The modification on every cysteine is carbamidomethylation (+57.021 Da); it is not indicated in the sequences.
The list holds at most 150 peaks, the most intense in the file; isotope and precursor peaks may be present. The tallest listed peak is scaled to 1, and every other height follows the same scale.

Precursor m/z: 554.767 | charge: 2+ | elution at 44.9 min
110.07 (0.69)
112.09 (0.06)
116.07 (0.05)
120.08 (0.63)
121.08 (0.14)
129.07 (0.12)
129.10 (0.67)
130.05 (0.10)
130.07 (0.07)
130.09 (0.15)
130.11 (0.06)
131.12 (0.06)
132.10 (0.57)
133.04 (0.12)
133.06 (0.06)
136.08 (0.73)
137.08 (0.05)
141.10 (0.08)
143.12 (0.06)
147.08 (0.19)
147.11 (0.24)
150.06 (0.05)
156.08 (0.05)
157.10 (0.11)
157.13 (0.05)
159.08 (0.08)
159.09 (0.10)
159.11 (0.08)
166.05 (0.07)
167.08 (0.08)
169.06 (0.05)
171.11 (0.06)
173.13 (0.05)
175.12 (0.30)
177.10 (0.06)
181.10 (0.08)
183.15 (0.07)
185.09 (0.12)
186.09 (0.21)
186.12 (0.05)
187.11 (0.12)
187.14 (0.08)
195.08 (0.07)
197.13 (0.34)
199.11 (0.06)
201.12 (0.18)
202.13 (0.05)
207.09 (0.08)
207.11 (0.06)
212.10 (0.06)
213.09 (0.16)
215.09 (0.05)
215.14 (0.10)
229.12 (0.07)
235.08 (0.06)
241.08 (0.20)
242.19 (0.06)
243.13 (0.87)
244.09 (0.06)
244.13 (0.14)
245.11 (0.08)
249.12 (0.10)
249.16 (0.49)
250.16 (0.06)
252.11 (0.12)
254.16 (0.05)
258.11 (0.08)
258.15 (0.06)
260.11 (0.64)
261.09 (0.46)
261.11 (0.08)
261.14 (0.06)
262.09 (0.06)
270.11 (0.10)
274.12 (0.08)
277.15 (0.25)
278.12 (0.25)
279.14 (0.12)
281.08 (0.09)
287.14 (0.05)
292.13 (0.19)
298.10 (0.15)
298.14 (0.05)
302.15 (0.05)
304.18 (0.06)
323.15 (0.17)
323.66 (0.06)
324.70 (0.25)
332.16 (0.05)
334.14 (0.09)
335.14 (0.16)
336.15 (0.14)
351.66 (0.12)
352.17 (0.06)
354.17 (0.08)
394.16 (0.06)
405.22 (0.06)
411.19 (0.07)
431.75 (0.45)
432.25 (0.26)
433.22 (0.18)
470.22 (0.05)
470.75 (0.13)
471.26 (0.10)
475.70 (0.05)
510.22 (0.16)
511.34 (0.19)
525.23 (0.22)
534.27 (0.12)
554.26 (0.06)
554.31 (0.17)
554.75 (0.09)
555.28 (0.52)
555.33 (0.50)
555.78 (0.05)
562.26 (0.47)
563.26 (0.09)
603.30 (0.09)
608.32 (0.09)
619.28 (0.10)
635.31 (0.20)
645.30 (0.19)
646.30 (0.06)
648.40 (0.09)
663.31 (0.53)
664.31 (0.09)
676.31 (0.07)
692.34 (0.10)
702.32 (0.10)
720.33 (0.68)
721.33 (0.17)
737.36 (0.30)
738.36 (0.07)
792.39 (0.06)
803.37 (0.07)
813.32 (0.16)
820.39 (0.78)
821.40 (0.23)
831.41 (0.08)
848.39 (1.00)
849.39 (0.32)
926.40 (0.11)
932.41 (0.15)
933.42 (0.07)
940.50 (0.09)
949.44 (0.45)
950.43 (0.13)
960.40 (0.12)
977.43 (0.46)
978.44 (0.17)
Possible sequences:
1. RFEETGQEL, 99%
Modifications: none
Formula: C47H73N13O18
Calculated monoisotopic mass: 1107.5197 Da
Bonds covered: 7 of 8
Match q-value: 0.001
Taxon: Bos taurus
Neutral mass: 1107.519 Da
Specificity: one end was not made by the enzyme
Order not fixed by the main ion series: R1-F2
Peak labels: imm. R-NH3 112.09, imm. F 120.08, imm. F isotope 121.08, y1 132.10, y2-H2O 243.13, y2 261.14, TGQ internal 287.14, b2 304.18, b5-H2O++ 323.15, b5-H2O++ isotope 323.66, b5++ 332.16, b6-H2O++ 351.66, b6-H2O++ isotope 352.17, a3 405.22, b3 433.22, a4 534.27, b4 562.26, b4 isotope 563.26, a5 635.31, b5-H2O 645.30, b5-H2O isotope 646.30, b5 663.31, b5 isotope 664.31, a6 692.34, b6-H2O 702.32, b6 720.33, b6 isotope 721.33, a7 820.39, a7 isotope 821.40, b7 848.39, b7 isotope 849.39, a8 949.44, a8 isotope 950.43, b8-NH3 960.40, b8 977.43, b8 isotope 978.44

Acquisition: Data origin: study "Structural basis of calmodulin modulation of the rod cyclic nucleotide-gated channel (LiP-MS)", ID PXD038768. Sample: Bos taurus. Sample conditions: material: rod outer segment membranes. The protease here was trypsin. These are HCD spectra acquired on Orbitrap Exploris 480.